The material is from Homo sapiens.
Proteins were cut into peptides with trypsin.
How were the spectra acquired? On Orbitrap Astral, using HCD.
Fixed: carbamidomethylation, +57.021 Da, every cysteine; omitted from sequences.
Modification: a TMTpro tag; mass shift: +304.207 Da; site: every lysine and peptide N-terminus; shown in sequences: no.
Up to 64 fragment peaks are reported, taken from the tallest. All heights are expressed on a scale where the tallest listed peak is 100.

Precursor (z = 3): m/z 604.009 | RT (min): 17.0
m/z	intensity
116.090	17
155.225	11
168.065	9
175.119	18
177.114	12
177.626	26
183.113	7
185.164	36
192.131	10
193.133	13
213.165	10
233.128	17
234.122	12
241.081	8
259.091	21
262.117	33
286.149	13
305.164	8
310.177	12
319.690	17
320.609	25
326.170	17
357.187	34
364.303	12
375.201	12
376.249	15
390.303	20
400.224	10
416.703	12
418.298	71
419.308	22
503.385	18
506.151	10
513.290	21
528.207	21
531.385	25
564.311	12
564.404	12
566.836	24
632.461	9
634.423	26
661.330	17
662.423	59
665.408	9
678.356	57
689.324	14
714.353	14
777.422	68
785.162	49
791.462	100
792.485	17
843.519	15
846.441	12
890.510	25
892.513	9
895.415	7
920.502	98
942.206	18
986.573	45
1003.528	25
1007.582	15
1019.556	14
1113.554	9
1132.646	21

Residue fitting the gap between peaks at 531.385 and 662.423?
That is a gap of 131.038, so it matches methionine (M) (residue mass 131.040).

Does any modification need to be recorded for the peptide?
The answer is no.

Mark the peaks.
175.119,y1
564.311,y4
678.356,y5
777.422,y6
890.510,y7
1019.556,y8
418.298,b1
531.385,b2
662.423,b3
791.462,b4
920.502,b5
1132.646,b7
286.149,y2-H2O
400.224,y3-NH3
661.330,y5-NH3
390.303,a1
503.385,a2
634.423,a3
892.513,a5
234.122,internal NF-CO
241.081,internal EE-H2O
259.091,internal EE
262.117,internal NF
375.201,internal NFI

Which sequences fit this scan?
1. LLMEELVNFIER | confident

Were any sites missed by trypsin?
Missed cleavages: none.